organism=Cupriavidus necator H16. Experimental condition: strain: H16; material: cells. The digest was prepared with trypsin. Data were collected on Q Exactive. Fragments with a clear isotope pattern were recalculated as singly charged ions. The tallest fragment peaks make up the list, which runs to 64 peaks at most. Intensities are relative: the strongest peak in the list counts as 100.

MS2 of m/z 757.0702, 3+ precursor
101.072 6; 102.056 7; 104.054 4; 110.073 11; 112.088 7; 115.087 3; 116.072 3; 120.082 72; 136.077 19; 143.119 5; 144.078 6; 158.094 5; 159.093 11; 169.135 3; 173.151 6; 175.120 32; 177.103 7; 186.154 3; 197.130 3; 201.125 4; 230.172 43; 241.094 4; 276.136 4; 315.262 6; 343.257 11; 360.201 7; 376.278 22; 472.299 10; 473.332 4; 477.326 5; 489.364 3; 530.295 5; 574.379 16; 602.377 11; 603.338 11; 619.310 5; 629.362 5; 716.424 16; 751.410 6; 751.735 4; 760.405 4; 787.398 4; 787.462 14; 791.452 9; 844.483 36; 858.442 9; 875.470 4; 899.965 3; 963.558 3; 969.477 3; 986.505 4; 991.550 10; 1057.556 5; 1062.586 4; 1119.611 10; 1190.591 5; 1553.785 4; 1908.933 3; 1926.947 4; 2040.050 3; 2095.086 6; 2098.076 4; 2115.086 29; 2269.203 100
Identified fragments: y1 +R at 175.120 | y5 at 602.377 | y8 +GSE at 875.470 | y15 at 1553.785 | y18 +EML at 1926.947 | b1 +(tmt)-L at 343.257 | b2 +E at 472.299 | b3 +M at 603.338 | b4 +L at 716.424 | b5 +A at 787.462 | b6 +G at 844.483 | b7 +F at 991.550 | b8 +A at 1062.586 | b9 +G at 1119.611 | b18 at 2095.086 | y1-NH3 at 158.094 | y8-NH3 at 858.442 | y9-NH3 at 986.505 | y11-NH3 at 1190.591 | y18-H2O at 1908.933 | a1 at 315.262 | a7 at 963.558 | p at 2269.203 | int SL at 201.125 | int FQ at 276.136 | Imm-Q at 101.072 | Imm-E at 102.056 | Imm-M at 104.054 | Imm-R-NH3 at 112.088 | Imm-F at 120.082 | whole tag at 230.172
Candidate: (tmt)-LEMLAGFAGFQGSEASLRR [almost certain]
Modified residues: a TMT 6/10/11-plex tag on the N-terminus
Monoisotopic mass: 2268.1888 Da
Cleavages seen: 12 of 18
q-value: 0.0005
Observed mass: 2268.189 Da